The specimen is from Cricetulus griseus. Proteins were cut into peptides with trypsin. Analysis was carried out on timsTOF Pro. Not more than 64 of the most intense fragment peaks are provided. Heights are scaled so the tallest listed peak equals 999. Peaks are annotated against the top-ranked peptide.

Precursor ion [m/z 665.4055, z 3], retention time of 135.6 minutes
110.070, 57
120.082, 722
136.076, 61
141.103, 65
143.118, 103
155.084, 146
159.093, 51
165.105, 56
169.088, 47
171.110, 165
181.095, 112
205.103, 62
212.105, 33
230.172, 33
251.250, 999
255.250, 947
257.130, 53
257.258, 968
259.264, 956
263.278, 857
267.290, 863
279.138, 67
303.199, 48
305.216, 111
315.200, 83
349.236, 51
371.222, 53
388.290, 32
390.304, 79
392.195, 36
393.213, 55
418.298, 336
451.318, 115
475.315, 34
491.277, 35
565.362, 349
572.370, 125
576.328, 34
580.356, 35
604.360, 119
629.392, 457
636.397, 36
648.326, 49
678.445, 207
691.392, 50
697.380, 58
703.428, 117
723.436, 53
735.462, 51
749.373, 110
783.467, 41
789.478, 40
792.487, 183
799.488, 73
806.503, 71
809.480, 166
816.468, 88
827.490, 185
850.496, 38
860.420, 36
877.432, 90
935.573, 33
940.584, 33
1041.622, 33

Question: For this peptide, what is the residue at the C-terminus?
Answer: Lysine, symbol K.

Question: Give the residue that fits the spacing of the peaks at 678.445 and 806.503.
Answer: The two peaks differ by 128.058; this matches glutamine (Q), residue mass 128.059.

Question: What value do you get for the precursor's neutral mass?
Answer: The calculation (m/z − 1.00728) × 3 returns 1993.195 Da.

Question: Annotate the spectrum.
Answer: 451.318 y1 +K(tmtpro) | 565.362 y2 +N | 678.445 y3 +I | 806.503 y4 +Q | 418.298 b1 +(tmtpro)-L | 572.370 b3 +PG | 629.392 b4 +G | 827.490 b6 +PT | 940.584 b7 +L | 1041.622 b8 +T | 789.478 y4-NH3 | 809.480 b6-H2O | 390.304 a1 | 120.082 Imm-F | 305.216 whole tag

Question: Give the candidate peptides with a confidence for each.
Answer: (tmtpro)-LPGGPTLTFQINK(tmtpro)
Probability correct: 99%
Probably mixed in: (tmtpro)-LFIGGLNVQTSESGLR [z=3] - 648.326 y6 | 749.373 y7 | 792.487 b5 | 877.432 y8